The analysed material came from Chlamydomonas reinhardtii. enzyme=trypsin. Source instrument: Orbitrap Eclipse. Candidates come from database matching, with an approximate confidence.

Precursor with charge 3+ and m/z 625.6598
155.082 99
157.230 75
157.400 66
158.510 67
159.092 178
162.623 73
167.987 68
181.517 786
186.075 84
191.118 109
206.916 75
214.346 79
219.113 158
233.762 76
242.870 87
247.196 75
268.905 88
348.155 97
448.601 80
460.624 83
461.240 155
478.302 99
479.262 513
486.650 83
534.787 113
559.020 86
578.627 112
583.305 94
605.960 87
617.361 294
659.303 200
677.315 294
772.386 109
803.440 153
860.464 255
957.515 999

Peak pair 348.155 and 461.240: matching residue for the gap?
Observed 113.085, residue mass 113.084, matched to leucine or isoleucine (L/I).

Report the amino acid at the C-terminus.
Arginine, written R.

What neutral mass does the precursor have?
The m/z less the proton mass (1.00728), all multiplied by 3, is 1873.958 Da.

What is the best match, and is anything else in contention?
- FAELDTLQPGWTVELR (prob. 0.99)

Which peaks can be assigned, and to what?
int PG at 155.08, Imm-W at 159.09, a2 at 191.12, b2 at 219.11, b3 at 348.16, b4 at 461.24, y8++ at 479.26, y5 at 617.36, b6-H2O at 659.30, b6 at 677.32, b7-H2O at 772.39, y6 at 803.44, y7 at 860.46, y8 at 957.52